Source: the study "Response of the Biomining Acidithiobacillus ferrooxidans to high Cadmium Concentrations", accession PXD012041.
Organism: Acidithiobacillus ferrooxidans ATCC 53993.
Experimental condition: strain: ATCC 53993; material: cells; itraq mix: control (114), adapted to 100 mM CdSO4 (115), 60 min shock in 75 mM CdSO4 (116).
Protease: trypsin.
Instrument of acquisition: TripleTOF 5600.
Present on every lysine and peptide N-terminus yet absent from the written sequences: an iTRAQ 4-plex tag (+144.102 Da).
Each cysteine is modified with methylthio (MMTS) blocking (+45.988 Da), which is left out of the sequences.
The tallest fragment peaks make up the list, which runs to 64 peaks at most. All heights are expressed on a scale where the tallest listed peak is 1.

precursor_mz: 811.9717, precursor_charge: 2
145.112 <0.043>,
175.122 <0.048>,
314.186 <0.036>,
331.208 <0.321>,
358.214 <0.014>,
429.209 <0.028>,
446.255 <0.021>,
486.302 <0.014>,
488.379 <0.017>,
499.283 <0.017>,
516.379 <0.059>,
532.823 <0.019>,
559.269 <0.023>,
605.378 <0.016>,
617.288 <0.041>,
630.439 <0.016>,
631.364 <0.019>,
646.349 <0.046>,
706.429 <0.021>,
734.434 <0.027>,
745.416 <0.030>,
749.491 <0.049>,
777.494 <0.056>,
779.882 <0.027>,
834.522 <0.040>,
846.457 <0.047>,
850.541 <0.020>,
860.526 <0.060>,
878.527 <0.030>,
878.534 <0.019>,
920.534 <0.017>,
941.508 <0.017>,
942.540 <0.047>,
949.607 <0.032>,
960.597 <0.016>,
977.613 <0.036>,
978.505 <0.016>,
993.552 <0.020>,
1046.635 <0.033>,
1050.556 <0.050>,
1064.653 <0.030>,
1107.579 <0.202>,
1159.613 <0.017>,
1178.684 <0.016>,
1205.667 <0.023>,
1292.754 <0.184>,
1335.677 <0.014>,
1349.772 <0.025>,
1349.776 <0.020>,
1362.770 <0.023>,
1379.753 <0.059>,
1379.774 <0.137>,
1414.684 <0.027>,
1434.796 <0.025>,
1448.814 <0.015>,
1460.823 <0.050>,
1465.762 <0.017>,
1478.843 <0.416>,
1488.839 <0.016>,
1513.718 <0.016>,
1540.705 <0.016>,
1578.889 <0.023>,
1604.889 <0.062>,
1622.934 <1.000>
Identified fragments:
175.122,y1
331.208,y3
646.349,y6
745.416,y7
846.457,y8
993.552,y9
1050.556,y10
1107.579,y11
1379.774,y12
516.379,b2
777.494,b5
878.534,b6
977.613,b7
1064.653,b8
532.823,b8++
1292.754,b10
1349.772,b11
1448.814,b12
314.186,y3-NH3
429.209,y4-NH3
1362.770,y12-NH3
860.526,b6-H2O
1046.635,b8-H2O
488.379,a2
749.491,a5
850.541,a6
949.607,a7
Rank 1: VKGGFTVSIDGVR (0.99)
Molecular formula: C67[13C]6H123N19[15N]2O20; Precursor error: -6.6 ppm; Share of listed intensity explained: 42%; Cleavages seen: 11 of 12; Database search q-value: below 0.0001; From protein: 30S ribosomal protein S1 (DN052_02460, A0A2W1K5E4); Taxon: Acidithiobacillus ferrooxidans; Observed mass: 1621.929 Da; Stretches of unproven order: I9-D10